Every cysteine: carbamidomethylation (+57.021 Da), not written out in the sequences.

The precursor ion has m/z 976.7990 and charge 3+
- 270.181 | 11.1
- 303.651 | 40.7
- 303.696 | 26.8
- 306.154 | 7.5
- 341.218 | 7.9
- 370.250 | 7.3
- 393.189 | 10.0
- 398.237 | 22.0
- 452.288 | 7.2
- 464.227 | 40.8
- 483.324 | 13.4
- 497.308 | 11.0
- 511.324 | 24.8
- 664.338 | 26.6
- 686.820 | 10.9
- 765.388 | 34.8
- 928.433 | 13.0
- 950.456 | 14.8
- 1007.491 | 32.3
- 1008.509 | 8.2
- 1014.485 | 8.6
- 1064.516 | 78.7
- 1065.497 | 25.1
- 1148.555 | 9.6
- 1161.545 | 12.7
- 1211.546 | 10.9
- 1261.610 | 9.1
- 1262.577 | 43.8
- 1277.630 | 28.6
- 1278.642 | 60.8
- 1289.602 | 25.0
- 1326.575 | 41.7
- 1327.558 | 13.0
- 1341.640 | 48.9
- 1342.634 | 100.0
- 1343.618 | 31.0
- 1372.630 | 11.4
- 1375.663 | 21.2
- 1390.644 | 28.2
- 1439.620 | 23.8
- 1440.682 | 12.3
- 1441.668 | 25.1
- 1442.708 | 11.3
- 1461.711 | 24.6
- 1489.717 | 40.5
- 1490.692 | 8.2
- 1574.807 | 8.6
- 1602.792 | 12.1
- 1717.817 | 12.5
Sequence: SVLNEGEREFGATVIDM(+15.99)GGGQTTVASMR
How sure: firm, 99%
Modified residues: oxidation on M17; Bonds covered: 15 of 27; Protein match: Cell division protein FtsA (ftsA, A0AAX1JZP4); Taxon: Streptococcus mutans; Observed mass: 2927.375 Da; Residues the ladder does not order: S1-E9, G11-A12, G20-Q21, T23-V24, M27-R28
Ions assigned: {"306.154": "y2", "393.189": "y3", "464.227": "y4", "664.338": "y6", "686.820": "b13-H2O++", "765.388": "y7", "950.456": "y9", "1007.491": "y10", "1014.485": "b9", "1064.516": "y11", "1161.545": "b10", "1211.546": "y12", "1261.610": "a12", "1262.577": "y13-CH4SO", "1289.602": "b12", "1326.575": "y13", "1372.630": "b13-H2O", "1390.644": "b13", "1489.717": "b14", "1574.807": "a15", "1602.792": "b15", "1717.817": "b16"}

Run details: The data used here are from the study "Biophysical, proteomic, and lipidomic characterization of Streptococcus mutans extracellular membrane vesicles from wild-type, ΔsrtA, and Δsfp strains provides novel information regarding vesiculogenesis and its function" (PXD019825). Organism: Streptococcus mutans serotype C. Sample details: material: cytoplasmic membrane; medium: Terleckyj defined medium; genotype: wild type. Enzyme used for proteolysis: trypsin. Which instrument? Q Exactive HF.